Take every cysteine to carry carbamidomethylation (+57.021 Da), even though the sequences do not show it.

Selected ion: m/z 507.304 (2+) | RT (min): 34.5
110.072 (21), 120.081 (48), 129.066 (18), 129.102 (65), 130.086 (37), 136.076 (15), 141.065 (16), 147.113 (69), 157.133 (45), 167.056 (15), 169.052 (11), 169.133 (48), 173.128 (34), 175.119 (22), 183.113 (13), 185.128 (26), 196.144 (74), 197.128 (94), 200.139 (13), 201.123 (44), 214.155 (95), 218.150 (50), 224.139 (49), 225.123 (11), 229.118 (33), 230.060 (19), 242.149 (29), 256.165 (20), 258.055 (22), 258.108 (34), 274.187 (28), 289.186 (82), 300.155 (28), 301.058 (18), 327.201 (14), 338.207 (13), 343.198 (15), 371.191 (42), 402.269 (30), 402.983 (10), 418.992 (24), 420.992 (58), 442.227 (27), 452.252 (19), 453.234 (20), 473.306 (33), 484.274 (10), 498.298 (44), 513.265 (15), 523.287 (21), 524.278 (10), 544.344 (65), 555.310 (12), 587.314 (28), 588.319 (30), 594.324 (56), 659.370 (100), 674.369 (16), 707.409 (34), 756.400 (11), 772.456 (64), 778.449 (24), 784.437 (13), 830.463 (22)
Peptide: QLLDAAIAAK
Reliability: very high, 99%
Other contenders: none close
PTMs: none; Chemical formula: C45H80N12O14; Calculated mass: 1012.5917 Da; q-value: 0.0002; Precursor neutral mass: 1012.593 Da; Order taken from the database: Q1-L2
Labelled peaks: y7 = 659.37; a2 = 214.16; y3 = 289.19; y1 = 147.11; y6 = 544.34; y1-H2O = 129.10; y8 = 772.46; b6-H2O = 594.32; y2 = 218.15; b2-H2O = 224.14; internal AI-CO = 157.13; precursor-H2O²⁺ = 498.30; y2-NH3 = 201.12; internal LDAA = 371.19; y1-NH3 = 130.09; b7-H2O = 707.41; internal DAA = 258.11; internal LD = 229.12; y5 = 473.31; y4 = 402.27; b2 = 242.15; internal LDA = 300.16; internal AI = 185.13; b8-H2O = 778.45; b5-H2O = 523.29; internal AAI = 256.17; b4-NH3 = 453.23; b4-H2O = 452.25; internal AAIA = 327.20; y2-H2O = 200.14; b3-NH3 = 338.21; b2-NH3 = 225.12

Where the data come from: Protease used: trypsin. Instrument and fragmentation method: Q Exactive, HCD.